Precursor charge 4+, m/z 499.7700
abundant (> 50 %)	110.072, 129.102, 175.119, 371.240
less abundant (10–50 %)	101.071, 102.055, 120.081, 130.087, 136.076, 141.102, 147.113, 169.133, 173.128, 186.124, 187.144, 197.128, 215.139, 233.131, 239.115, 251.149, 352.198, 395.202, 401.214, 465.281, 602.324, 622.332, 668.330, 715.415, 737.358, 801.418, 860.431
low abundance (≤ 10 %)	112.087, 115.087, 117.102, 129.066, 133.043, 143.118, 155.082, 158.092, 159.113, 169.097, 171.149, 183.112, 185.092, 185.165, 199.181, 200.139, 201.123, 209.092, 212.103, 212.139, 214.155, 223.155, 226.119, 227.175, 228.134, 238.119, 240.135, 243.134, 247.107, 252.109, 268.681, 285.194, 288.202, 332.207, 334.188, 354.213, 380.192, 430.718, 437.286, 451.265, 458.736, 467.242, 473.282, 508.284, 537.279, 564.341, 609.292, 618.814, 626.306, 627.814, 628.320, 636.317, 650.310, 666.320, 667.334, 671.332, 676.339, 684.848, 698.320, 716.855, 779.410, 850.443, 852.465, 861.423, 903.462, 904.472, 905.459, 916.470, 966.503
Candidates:
- ITHLVPGTFNHLESM[Oxidation]KR: 90%
PTMs: oxidation on M15 | Monoisotopic mass: 1995.0360 Da | Error: +7.4 ppm | Bonds covered: 11 of 16 | Organism: Homo sapiens
Peaks accounted for:
E immonium 102.055
H immonium 110.072
R-NH3 immonium 112.087
F immonium 120.081
y1-NH3 158.092
y1 175.119
a2 187.144
b2-H2O 197.128
b2 215.139
b3-H2O 334.188
b3 352.198
internal HLE 380.192
a4 437.286
internal THLV 451.265
y7^2+ 458.736
b4 465.281
y4-CH4SO 473.282
y4 537.279
b5 564.341
y5-CH4SO 602.324
y16^3+ 628.320
y5 666.320
y11^2+ 668.330
y6-CH4SO 715.415
y12^2+ 716.855
y6 779.410
y7-CH4SO 852.465
y7 916.470

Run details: The sample derives from Homo sapiens. Sample details: strain: HUVEC (primary human umbilical vein endothelial cells); material: endothelial cells; treatment: interleukin 1-beta; extract: nuclear protein fraction; method: label-free DDA, Q Exactive. Enzyme used for proteolysis: trypsin. Method used for fragmentation: HCD.